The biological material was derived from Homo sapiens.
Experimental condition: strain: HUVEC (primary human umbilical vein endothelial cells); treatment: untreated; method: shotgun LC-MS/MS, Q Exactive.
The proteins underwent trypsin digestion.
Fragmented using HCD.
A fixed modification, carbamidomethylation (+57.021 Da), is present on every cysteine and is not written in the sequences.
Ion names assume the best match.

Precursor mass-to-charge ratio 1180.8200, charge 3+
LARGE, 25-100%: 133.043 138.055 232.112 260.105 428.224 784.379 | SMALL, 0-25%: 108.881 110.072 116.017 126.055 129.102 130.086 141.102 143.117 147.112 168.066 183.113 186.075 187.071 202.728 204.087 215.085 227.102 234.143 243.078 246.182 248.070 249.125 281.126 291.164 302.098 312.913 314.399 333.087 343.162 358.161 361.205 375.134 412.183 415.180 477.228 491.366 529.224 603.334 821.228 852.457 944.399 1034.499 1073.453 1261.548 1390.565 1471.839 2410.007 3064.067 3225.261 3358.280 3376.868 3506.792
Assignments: 110.072 (immonium H), 129.102 (y1-H2O), 130.086 (y1-NH3), 133.043 (a1), 147.112 (y1), 187.071 (int. EG), 227.102 (int. PE), 232.112 (a2), 248.070 (int. CS), 260.105 (b2), 291.164 (y3), 302.098 (int. DEG), 333.087 (int. DGC), 358.161 (int. LDE), 375.134 (b3), 412.183 (int. PEGQ), 415.180 (int. LDEG), 428.224 (y4), 784.379 (y7), 821.228 (b7-H2O), 944.399 (y8), 1073.453 (y9), 1261.548 (y11), 1390.565 (y12)
First choice: CVDGCSCPEGQLLDEGLCVESTECPCVHSGK with an M+1 precursor
Probability: 90%
Also possible: none in contention
Modified residues: only the fixed ones | Molecular formula: C139H223N41O55S6 | Species: Homo sapiens | Observed mass: 3539.438 Da (M+1 peak)